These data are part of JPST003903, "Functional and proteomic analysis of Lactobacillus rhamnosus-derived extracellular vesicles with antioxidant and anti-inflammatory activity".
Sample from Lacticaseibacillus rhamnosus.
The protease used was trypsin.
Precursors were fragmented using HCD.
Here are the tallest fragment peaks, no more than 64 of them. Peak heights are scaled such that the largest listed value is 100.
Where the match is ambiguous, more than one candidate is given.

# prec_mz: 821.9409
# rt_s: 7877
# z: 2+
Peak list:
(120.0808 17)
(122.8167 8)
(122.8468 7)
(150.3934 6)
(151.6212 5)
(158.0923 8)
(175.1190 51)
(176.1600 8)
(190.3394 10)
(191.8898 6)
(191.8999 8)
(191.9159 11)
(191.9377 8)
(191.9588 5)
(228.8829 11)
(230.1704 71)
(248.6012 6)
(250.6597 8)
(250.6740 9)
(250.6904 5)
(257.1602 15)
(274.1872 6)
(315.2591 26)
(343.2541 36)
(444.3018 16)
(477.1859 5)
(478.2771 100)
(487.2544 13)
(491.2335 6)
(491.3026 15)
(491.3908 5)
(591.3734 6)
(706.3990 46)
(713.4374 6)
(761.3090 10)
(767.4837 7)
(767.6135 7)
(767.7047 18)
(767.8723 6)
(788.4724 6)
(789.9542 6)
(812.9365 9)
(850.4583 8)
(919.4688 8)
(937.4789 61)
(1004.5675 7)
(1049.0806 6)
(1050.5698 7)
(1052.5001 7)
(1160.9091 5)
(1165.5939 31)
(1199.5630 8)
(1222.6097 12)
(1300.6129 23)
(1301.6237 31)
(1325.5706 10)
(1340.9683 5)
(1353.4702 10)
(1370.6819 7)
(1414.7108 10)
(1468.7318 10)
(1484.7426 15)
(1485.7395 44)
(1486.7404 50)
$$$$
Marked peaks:
478.2771 y4
230.1704 whole tag
937.4789 b7
175.1190 y1
706.3990 b4
343.2541 b1
1301.6237 y12 isotope
1165.5939 b9
315.2591 a1
1300.6129 y12
120.0808 imm. F
444.3018 b2
257.1602 y2-NH3
1222.6097 b10
1468.7318 b12
812.9365 p-H2O++
1199.5630 y11
158.0923 y1-NH3
919.4688 b7-H2O
850.4583 b6
1052.5001 y10
1050.5698 b8
591.3734 b3
274.1872 y2
Best hit: (tmt)-ITFDGSSIDGFVR
Certainty: near certain, 99%
Formula: C71[13C]4H116N17[15N]O23 | Monoisotopic mass: 1641.8565 Da | Precursor mass error: +6.5 ppm | Share of listed intensity explained: 60% | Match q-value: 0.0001